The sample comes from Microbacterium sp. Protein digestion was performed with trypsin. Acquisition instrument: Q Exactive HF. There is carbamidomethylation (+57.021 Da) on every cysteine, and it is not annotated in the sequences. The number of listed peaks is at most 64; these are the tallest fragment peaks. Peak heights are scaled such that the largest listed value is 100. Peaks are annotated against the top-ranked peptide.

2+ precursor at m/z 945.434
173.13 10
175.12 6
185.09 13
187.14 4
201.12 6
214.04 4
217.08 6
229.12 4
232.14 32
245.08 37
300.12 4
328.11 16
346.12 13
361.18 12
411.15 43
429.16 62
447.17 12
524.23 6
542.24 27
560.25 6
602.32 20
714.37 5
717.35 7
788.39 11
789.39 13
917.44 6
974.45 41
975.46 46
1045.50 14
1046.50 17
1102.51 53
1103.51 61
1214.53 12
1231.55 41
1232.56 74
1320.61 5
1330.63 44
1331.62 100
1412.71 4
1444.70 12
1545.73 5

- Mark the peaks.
  * 175.12 = y1
* 232.14 = y2
* 361.18 = y3
* 602.32 = y5
* 717.35 = y6
* 788.39 = y7
* 917.44 = y8
* 974.45 = y9
* 1045.50 = y10
* 1102.51 = y11
* 1231.55 = y12
* 1330.63 = y13
* 245.08 = b2
* 346.12 = b3
* 447.17 = b4
* 560.25 = b5
* 1214.53 = y12-NH3
* 328.11 = b3-H2O
* 429.16 = b4-H2O
* 542.24 = b5-H2O
* 217.08 = a2
* 201.12 = int. VE-CO
* 229.12 = int. VE
* 975.46 = y9 13C
* 1046.50 = y10 13C
* 1103.51 = y11 13C

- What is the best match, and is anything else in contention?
  DETTIVEGAGEADQIEGR
P(correct): 90%
Other possibilities: none